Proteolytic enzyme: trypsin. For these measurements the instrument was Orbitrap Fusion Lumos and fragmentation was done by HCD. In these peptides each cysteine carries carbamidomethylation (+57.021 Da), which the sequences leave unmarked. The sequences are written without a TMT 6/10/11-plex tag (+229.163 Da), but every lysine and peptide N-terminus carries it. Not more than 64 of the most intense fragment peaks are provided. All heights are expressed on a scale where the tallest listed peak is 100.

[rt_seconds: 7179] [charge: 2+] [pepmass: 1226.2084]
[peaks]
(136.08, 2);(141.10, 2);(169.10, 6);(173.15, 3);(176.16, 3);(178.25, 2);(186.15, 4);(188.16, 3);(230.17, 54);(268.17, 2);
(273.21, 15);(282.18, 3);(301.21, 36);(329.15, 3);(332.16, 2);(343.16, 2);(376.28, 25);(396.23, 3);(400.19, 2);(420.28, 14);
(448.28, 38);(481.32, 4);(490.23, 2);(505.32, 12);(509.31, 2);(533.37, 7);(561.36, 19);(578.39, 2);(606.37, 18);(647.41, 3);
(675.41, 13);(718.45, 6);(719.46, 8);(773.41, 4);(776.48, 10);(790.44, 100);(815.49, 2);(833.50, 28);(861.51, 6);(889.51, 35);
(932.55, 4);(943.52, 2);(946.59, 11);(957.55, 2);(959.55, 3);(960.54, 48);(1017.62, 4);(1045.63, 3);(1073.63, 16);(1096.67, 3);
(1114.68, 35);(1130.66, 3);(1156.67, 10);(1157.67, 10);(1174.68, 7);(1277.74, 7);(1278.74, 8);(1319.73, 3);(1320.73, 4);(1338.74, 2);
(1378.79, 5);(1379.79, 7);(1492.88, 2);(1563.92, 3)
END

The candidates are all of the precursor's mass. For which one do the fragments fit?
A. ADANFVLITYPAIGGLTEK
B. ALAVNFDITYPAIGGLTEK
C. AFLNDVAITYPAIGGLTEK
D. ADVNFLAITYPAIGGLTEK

Option C. How many b and y ions does each candidate match? 15 for A, 15 for B, 20 for C and 16 for D.

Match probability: 99%
Fragment assignments: 136.08 = Imm-Y; 141.10 = internal PA-CO; 169.10 = internal PA; 230.17 = intact tag; 273.21 = a1; 282.18 = internal PAI; 301.21 = b1; 329.15 = internal NDV; 332.16 = internal YPA; 343.16 = internal LND; 376.28 = y1; 396.23 = internal PAIGG; 400.19 = internal NDVA; 420.28 = a2; 448.28 = b2; 490.23 = internal FLND; 505.32 = y2; 509.31 = internal PAIGGL; 533.37 = a3; 561.36 = b3; 606.37 = y3; 647.41 = a4; 675.41 = b4; 719.46 = y4; 773.41 = b5-NH3; 776.48 = y5; 790.44 = b5; 815.49 = y6-H2O; 833.50 = y6; 861.51 = a6; 889.51 = b6; 932.55 = a7; 943.52 = b7-NH3; 946.59 = y7; 960.54 = b7; 1017.62 = y8; 1045.63 = a8; 1073.63 = b8; 1096.67 = y9-H2O; 1114.68 = y9; 1156.67 = b9-H2O; 1157.67 = b9-H2O 13C; 1174.68 = b9; 1277.74 = y10; 1278.74 = y10 13C; 1319.73 = b10-H2O; 1320.73 = b10-H2O 13C; 1378.79 = y11; 1379.79 = y11 13C